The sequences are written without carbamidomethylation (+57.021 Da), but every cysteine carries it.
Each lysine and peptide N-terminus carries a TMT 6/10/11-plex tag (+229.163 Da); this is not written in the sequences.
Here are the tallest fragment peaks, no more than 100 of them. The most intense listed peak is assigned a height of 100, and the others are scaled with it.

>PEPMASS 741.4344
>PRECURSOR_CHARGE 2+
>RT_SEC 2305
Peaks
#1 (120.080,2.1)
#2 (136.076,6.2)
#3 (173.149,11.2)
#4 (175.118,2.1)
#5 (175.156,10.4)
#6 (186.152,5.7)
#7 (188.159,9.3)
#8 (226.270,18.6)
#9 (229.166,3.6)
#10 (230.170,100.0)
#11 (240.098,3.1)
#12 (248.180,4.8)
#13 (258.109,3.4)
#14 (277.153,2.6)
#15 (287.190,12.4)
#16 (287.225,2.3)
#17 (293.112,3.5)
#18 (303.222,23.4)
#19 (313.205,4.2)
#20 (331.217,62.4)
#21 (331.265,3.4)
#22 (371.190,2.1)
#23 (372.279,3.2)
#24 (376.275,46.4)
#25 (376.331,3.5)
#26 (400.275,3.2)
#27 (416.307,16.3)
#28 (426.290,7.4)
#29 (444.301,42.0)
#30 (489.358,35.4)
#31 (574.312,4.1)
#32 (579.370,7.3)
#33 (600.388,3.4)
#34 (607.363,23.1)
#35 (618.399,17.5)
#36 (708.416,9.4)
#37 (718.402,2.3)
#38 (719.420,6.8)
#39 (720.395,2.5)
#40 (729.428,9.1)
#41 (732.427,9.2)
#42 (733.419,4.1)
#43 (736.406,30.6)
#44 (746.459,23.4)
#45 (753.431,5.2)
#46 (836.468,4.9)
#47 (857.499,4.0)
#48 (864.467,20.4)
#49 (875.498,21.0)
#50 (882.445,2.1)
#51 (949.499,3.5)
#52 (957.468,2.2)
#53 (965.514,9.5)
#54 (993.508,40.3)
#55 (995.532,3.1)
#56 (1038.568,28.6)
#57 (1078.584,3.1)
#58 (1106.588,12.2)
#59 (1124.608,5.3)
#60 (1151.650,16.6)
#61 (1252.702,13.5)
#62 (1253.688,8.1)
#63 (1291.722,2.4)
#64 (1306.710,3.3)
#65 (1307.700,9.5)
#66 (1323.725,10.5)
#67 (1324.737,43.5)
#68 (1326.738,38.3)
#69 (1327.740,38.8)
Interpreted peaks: immonium Y = 136.076, intact tag = 230.170, int(EQ-H2O) = 240.098, int(EQ) = 258.109, int(IY) = 277.153, int(YE) = 293.112, a1 = 303.222, b1 = 331.217, int(QEL) = 371.190, y1 = 376.275, a2 = 416.307, b2-H2O = 426.290, b2 = 444.301, y2 = 489.358, a3 = 579.370, y3-H2O = 600.388, b3 = 607.363, y3 = 618.399, b4-H2O = 718.402, y4-NH3 = 729.428, p-H2O++ = 732.427, b4 = 736.406, y4 = 746.459, a5 = 836.468, y5-H2O = 857.499, b5 = 864.467, y5 = 875.498, a6 = 965.514, b6 = 993.508, y6 = 1038.568, b7 = 1106.588, y7 = 1151.650
Candidate: TIYEQELK (firm, 99%)
Precursor error: -0.0 ppm
Share of listed intensity explained: 67%
Bonds covered: 7 of 7
Source protein: Keratin, type II cytoskeletal 80 (KRT80, Q6KB66)
Protein positions: 218-225
Taxon: Homo sapiens
Precursor neutral mass: 1480.854 Da
Order taken from the database: none

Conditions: Organism(s): Homo sapiens. Sample details: strain: SaOS-2; material: osteosarcoma cells; tmt mix: MST4 overexpression and empty vector control, three replicates each. Proteolysis: trypsin. Which instrument and fragmentation? Orbitrap Fusion and HCD.